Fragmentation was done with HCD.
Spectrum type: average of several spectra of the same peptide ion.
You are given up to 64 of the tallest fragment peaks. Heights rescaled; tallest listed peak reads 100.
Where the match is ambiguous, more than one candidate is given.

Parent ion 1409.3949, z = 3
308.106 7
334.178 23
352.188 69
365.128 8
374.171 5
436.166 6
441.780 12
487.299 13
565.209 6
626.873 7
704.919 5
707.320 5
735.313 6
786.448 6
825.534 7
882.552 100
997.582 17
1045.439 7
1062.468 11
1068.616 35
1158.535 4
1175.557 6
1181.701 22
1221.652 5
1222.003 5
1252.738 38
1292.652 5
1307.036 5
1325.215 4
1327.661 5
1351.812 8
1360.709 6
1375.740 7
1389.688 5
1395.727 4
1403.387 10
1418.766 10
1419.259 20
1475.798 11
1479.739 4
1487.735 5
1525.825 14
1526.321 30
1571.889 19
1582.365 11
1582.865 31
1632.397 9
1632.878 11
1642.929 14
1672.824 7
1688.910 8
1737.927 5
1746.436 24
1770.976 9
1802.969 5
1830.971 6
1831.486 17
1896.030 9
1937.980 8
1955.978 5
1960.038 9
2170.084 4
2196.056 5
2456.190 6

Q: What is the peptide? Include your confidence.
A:
  FC[+57.0215]GAEGLNNVITLSTFRN[+0.9840]AEFLQAYGVAIADGPLKGLAAR [very high]

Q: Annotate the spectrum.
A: 487.299 [y(5)]; 825.534 [y(8) +PLK]; 882.552 [y(9) +G]; 441.780 [y(9)^2+]; 997.582 [y(10) +D]; 1068.616 [y(11) +A]; 1181.701 [y(12) +I]; 1252.738 [y(13) +A]; 626.873 [y(13)^2+]; 1351.812 [y(14) +V]; 704.919 [y(15)^2+ +G]; 1571.889 [y(16) +Y]; 786.448 [y(16)^2+]; 1642.929 [y(17) +A]; 1770.976 [y(18) +Q]; 1325.215 [y(25)^2+]; 1375.740 [y(26)^2+ +T]; 1419.259 [y(27)^2+ +S]; 1475.798 [y(28)^2+ +L]; 1526.321 [y(29)^2+ +T]; 1582.865 [y(30)^2+ +I]; 1632.397 [y(31)^2+ +V]; 1746.436 [y(33)^2+ +NN]; 1802.969 [y(34)^2+ +L]; 1831.486 [y(35)^2+ +G]; 1896.030 [y(36)^2+ +E]; 1960.038 [y(38)^2+ +GA]; 1307.036 [y(38)^3+]; 308.106 [b(2) +FC[+57.0215]]; 365.128 [b(3) +G]; 436.166 [b(4) +A]; 565.209 [b(5) +E]; 735.313 [b(7) +GL]; 1062.468 [b(10) +NNV]; 1175.557 [b(11) +I]; 1389.688 [b(13) +TL]; 2196.056 [b(20)]; 2456.190 [b(22) +FL]; 1487.735 [b(27)^2+]; 1672.824 [b(31)^2+]; 1737.927 [y(33)-NH3^2+]; 1045.439 [b(10)-NH3]; 1158.535 [b(11)-NH3]; 707.320 [a(7)]; 1403.387 [p-H2O^3+]; 1632.878 [y(31)^2+ isotope]